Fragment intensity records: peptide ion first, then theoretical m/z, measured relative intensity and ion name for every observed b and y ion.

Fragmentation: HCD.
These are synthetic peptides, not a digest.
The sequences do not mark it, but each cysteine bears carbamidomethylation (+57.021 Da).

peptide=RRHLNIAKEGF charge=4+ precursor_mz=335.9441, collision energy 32
150.761=1% = b3+++|157.108=2% = b2++|166.086=14% = y1|223.108=5% = y2|225.638=20% = b3++
226.470=6% = b5+++|282.180=11% = b4++|313.210=9% = b2|339.201=100% = b5++|352.150=2% = y3
392.563=3% = b10+++|395.743=6% = b6++|431.262=10% = b7++|450.268=2% = b3|480.245=20% = y4
495.309=2% = b8++|551.282=13% = y5|677.395=2% = b5

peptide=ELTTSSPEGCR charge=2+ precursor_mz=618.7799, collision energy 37
175.119=11% = y1|243.134=26% = b2|309.637=16% = y5++|335.150=3% = y2|344.182=3% = b3
353.153=3% = y6++|392.171=40% = y3|521.214=9% = y4|618.266=100% = y5|705.298=53% = y6
792.331=73% = y7|893.378=46% = y8|994.426=46% = y9

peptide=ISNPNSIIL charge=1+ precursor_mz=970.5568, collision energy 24
315.166=2% = b3|412.219=8% = b4|526.262=12% = b5|613.294=23% = b6|656.398=50% = y6
726.378=100% = b7|770.441=16% = y7|839.462=66% = b8

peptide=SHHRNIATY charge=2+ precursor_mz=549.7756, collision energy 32
182.081=33% = y1|225.098=85% = b2|283.129=28% = y2|316.654=26% = b5++|362.157=6% = b3
373.196=55% = b6++|408.715=78% = b7++|437.730=8% = y7++|459.239=23% = b8++|506.260=15% = y8++
632.301=11% = b5|737.394=25% = y6|745.385=13% = b6|816.422=37% = b7|874.453=100% = y7

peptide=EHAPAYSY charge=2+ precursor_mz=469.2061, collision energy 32
182.081=100% = y1|267.109=37% = b2|269.113=45% = y2|338.146=60% = b3|435.199=2% = b4
506.236=29% = b5|669.299=17% = b6|756.331=3% = b7

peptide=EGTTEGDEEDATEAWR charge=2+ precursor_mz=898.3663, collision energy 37
175.119=38% = y1|187.071=18% = b2|288.119=13% = b3|361.198=21% = y2|432.235=46% = y3
561.278=19% = y4|662.326=30% = y5|733.363=86% = y6|848.390=48% = y7|977.432=34% = y8
1106.475=51% = y9|1221.502=22% = y10|1278.523=100% = y11|1407.566=32% = y12|1508.614=10% = y13

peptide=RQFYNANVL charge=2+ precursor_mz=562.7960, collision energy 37
132.102=10% = y1|231.170=10% = y2|285.167=11% = b2|298.153=2% = b4++|355.174=4% = b5++
390.693=8% = b6++|432.235=42% = b3|497.249=4% = b8++|595.299=32% = b4|709.342=70% = b5
780.379=52% = b6|894.422=100% = b7|993.490=2% = b8

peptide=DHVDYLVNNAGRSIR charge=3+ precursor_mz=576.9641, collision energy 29
175.119=6% = y1|253.093=69% = b2|352.162=17% = b3|375.235=1% = y3|444.244=2% = y8++
467.188=5% = b4|493.778=7% = y9++|550.320=12% = y10++|630.252=3% = b5|631.852=38% = y11++
689.365=94% = y12++|738.900=100% = y13++|743.336=3% = b6

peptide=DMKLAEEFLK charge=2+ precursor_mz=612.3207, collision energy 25
147.113=14% = y1|247.075=5% = b2|260.197=6% = y2|375.170=10% = b3|407.265=7% = y3
482.726=1% = b8++|488.254=25% = b4|489.287=64% = y8++|536.308=9% = y4|554.807=100% = y9++
559.291=6% = b5|665.350=12% = y5|688.333=5% = b6|736.388=51% = y6|817.376=5% = b7
849.472=61% = y7|964.444=6% = b8|977.567=15% = y8|1077.529=8% = b9